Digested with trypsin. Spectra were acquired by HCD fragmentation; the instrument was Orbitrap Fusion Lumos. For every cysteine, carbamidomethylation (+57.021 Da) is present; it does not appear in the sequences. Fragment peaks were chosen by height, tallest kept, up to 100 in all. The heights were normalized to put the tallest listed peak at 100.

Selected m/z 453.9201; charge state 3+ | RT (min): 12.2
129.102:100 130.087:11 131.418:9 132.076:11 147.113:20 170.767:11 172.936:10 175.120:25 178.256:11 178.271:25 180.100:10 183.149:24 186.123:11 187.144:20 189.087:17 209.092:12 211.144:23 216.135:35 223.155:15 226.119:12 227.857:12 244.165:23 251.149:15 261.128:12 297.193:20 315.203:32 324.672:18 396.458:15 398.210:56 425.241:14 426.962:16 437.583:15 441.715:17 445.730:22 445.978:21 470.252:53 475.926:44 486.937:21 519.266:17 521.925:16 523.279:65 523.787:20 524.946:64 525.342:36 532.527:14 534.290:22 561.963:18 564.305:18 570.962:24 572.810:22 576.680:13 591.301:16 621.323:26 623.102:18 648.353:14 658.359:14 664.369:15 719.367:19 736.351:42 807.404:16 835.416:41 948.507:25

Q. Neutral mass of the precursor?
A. Taking the proton mass 1.00728 off the m/z and then multiplying by 3 gives 1358.738 Da.

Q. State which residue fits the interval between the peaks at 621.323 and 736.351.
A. Subtraction gives 115.028, which matches the residue mass of aspartate (D) (115.027).

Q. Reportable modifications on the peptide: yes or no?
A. No, there is none to report.

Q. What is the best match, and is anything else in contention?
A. SKVPLVDSSGKDK
Match confidence: 99%

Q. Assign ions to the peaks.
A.
129.102  y1-H2O
130.087  y1-NH3
147.113  y1
216.135  b2
297.193  b3-H2O
315.203  b3
425.241  internal-PLVD
523.279  y10++
525.342  b5
534.290  y5
564.305  y11-NH3++
572.810  y11++
621.323  y6
736.351  y7
835.416  y8
948.507  y9